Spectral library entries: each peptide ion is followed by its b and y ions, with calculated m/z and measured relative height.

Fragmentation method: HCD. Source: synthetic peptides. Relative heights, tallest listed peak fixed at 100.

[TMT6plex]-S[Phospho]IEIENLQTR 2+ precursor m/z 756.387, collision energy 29
175.119 75 y1
276.167 25 y2
397.169 100 b1
404.225 23 y3
510.253 8 b2
517.309 21 y4
631.352 66 y5
639.295 50 b3
752.379 80 b4
873.479 64 y7
881.422 29 b5
995.465 20 b6
1002.521 59 y8
1108.549 13 b7
1115.605 83 y9
1236.607 12 b8

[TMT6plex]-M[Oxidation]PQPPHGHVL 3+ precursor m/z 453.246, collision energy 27
132.102 15 y1
231.170 10 y2
368.229 4 y3
377.206 33 b1
378.711 19 y7^2
425.251 5 y4
467.244 7 b6^2
495.755 11 b7^2
562.310 8 y5
564.285 100 b8^2
602.317 30 b3
613.819 20 b9^2
659.362 24 y6
756.415 39 y7
990.503 4 b7

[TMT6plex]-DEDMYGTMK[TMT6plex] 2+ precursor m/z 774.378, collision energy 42
345.197 31 b1
376.276 22 y1
474.240 15 b2
507.316 12 y2
589.267 100 b3
608.364 6 y3
665.385 15 y4
720.307 25 b4
828.449 8 y5
883.370 12 b5
940.392 12 b6
959.489 7 y6
1041.440 5 b7
1074.516 2 y7
1172.480 1 b8
1203.559 2 y8

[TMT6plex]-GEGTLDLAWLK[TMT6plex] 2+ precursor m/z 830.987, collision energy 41
287.192 12 b1
376.276 42 y1
416.234 19 b2
473.256 10 b3
489.360 25 y2
574.303 23 b4
675.439 18 y3
687.387 11 b5
746.476 11 y4
802.414 100 b6
859.560 10 y5
915.498 29 b7
974.587 3 y6
986.536 31 b8
1087.671 1 y7
1172.615 5 b9
1245.740 1 y9
1285.699 2 b10

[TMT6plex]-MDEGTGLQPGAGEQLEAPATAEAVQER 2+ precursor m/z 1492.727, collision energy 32
175.119 13 y1
304.162 3 y2
361.211 7 b1
432.220 11 y3
476.238 40 b2
531.289 4 y4
602.326 18 y5
605.280 21 b3
662.302 5 b4
731.368 6 y6
763.349 11 b5
802.405 6 y7
820.371 15 b6
903.453 7 y8
933.455 41 b7
962.474 8 y19^2
974.490 4 y9
1061.513 100 b8
1071.543 48 y10
1142.580 26 y11
1215.588 4 b10
1271.623 9 y12
1286.625 8 b11
1384.707 4 y13
1472.689 4 b13
1512.765 5 y14
1698.829 3 y16
1842.874 4 b16
1923.941 12 y19

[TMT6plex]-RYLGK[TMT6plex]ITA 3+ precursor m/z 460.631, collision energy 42
191.103 77 y2
193.639 56 b1^2
275.171 13 b2^2
331.713 6 b3^2
359.737 4 y5^2
360.224 13 b4^2
386.271 35 b1
538.853 31 b5^2
549.335 5 b2
661.445 11 y4
662.419 8 b3
718.466 28 y5
719.440 100 b4
994.613 10 y7

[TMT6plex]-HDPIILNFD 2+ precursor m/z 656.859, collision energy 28
281.113 49 y2
346.700 50 b4^2
367.229 6 b1
395.156 15 y3
403.242 94 b5^2
459.784 48 b6^2
482.256 34 b2
508.240 7 y4
516.806 98 b7^2
579.309 7 b3
590.340 37 b8^2
621.324 7 y5
692.393 71 b4
805.477 100 b5
918.561 51 b6
1032.604 34 b7

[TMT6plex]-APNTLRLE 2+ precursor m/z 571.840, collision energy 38
148.060 8 y1
261.145 14 y2
301.207 81 b1
398.260 4 b2
417.246 8 y3
421.740 5 y7^2
441.772 85 b6^2
498.314 12 b7^2
512.303 18 b3
530.330 7 y4
613.351 50 b4
631.377 8 y5
726.435 19 b5
745.420 8 y6
842.473 100 y7

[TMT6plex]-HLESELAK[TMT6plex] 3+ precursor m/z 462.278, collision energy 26
224.160 4 y2^2
240.660 3 b2^2
280.702 7 y3^2
305.182 21 b3^2
348.698 19 b4^2
367.229 16 b1
376.276 48 y1
413.219 48 b5^2
447.313 100 y2
469.761 13 b6^2
480.313 12 b2
505.279 2 b7^2
560.397 37 y3
609.356 23 b3
689.440 6 y4
696.388 9 b4
776.472 9 y5
825.430 48 b5
938.514 2 b6

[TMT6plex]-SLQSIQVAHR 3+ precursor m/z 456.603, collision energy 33
156.593 3 y2^2
175.119 27 y1
192.111 4 y3^2
241.645 4 y4^2
305.675 5 y5^2
312.178 11 y2
317.202 11 b1
362.217 3 y6^2
383.215 47 y3
430.286 41 b2
482.283 61 y4
558.345 57 b3
610.342 100 y5
645.377 98 b4
723.426 8 y6
758.461 18 b5
810.458 11 y7
886.520 9 b6

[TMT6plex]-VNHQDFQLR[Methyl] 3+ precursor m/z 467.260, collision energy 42
189.135 34 y1
290.674 13 b3^2
302.219 9 y2
329.239 42 b1
354.703 4 b4^2
412.217 11 b5^2
430.277 11 y3
443.282 100 b2
485.751 2 b6^2
577.346 23 y4
580.340 12 b3
692.373 18 y5
820.431 7 y6

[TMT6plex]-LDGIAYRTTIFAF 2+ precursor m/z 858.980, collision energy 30
166.086 8 y1
237.123 9 y2
343.254 36 b1
384.192 4 y3
458.281 100 b2
509.798 10 b7^2
515.303 10 b3
560.322 8 b8^2
610.845 13 b9^2
628.387 18 b4
667.388 24 b10^2
699.424 20 b5
740.922 54 b11^2
776.440 75 b12^2
855.472 5 y7
862.487 10 b6
1018.536 7 y8
1089.573 12 y9
1259.678 55 y11
1333.768 4 b10
1374.705 19 y12